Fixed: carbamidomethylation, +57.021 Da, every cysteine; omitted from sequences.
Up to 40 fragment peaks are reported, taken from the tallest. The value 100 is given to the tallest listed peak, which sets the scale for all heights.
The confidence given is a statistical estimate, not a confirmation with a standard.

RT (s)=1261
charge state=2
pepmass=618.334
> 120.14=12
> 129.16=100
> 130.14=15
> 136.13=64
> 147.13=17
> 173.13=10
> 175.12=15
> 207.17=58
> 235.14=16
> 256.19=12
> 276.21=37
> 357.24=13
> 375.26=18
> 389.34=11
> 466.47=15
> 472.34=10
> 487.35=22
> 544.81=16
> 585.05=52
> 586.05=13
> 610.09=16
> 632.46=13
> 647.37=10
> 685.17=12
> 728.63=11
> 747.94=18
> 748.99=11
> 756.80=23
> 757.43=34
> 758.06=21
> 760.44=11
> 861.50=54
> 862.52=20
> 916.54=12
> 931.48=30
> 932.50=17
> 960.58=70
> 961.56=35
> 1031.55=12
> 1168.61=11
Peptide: FKVTQNELEK (very strong)
Mods: none | Formula: C55H90N14O18 | Explained intensity: 43% | Protein match: Tropomyosin (A0A913X8Z2) | Position in protein: 133-142 | Neutral mass: 1234.653 Da
Annotation:
129.16: y1-H2O
147.13: y1
276.21: y2 or b2
357.24: b3-H2O
375.26: b3
389.34: y3
544.81: y9++
632.46: y5
760.44: y6
861.50: y7
862.52: y7 iso1
960.58: y8
961.56: y8 iso1

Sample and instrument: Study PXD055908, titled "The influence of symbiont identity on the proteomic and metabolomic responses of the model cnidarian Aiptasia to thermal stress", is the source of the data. Sample from Exaiptasia diaphana. Recorded for this sample: material: host tissue fraction (symbionts removed). Enzymatic digestion was performed using trypsin. Peptides were fragmented with HCD and the spectra were recorded on Orbitrap Fusion Lumos. Low-resolution MS/MS; allow 0.5 m/z on fragment masses.